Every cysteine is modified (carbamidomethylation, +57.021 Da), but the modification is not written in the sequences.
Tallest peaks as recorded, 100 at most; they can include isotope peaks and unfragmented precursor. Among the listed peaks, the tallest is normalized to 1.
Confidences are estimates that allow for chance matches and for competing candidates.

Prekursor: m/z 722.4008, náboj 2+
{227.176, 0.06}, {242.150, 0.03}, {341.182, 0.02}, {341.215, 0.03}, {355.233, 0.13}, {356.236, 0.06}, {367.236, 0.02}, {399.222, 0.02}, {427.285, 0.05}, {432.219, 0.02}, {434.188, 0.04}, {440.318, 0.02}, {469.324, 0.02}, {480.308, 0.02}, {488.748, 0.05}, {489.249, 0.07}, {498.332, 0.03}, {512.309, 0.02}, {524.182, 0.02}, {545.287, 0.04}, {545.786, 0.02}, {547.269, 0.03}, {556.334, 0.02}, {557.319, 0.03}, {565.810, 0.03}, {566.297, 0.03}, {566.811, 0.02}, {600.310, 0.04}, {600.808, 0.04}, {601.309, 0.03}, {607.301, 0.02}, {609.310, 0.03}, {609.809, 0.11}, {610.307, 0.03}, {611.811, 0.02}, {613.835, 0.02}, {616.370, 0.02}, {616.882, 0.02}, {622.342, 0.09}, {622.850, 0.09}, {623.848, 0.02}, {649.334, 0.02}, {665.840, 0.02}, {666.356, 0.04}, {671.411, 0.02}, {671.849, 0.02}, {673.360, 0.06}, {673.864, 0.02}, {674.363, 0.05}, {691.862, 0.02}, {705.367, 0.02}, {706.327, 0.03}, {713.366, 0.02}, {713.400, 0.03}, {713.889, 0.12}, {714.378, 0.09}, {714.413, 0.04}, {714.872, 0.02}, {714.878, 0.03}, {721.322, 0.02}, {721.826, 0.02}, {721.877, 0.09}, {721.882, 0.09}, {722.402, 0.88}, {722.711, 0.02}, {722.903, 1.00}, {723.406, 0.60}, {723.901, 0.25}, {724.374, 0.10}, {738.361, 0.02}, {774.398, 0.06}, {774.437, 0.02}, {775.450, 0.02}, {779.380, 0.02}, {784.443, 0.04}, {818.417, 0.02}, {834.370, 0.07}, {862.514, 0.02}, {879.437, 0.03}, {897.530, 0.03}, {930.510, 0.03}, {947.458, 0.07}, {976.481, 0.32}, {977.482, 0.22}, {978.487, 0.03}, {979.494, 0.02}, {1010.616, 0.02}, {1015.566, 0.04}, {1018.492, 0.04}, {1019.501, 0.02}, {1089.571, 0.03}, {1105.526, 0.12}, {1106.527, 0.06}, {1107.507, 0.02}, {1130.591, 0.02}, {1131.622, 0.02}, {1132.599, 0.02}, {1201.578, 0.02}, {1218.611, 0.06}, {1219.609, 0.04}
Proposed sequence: SILDKINLIGDDK, near certain
PTMs: none
Calculated mass: 1442.7981 Da
Intensity explained: 49%
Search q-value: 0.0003
From protein: Ferritin (ftnA_1, A0A1G5C9Q7)
Residues: 136-148
Precursor neutral mass: 1442.787 Da
Stretches of unproven order: S1-I2, G10-D12
Ion assignments:
434.188: y4
547.269: y5
557.319: b5
565.810: y10^2+
613.835: y11-NH3^2+
622.342: y11^2+
649.334: b12^2+
713.400: parent-H2O^2+
713.889: parent-NH3^2+
722.402: parent^2+
722.903: parent^2+ 13C
723.406: parent^2+ 13C2
723.901: parent^2+ 13C3
774.398: y7
784.443: b7
897.530: b8
1010.616: b9
1015.566: y9
1130.591: y10

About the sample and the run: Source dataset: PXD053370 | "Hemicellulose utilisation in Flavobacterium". Taxon: Flavobacterium sp. F52. Cultures harvested at mid-late growth, lysed by boiling in LDS buffer, single SDS-PAGE gel band excised, reduced/alkylated, trypsin digested; nanoLC-ESI-MS/MS on Orbitrap Fusion, 60 min gradient, 25 cm column; MaxQuant LFQ. Sample conditions: material: whole cells; medium: minimal A medium with glucose. The proteins had been digested by trypsin. MS used: Orbitrap Fusion.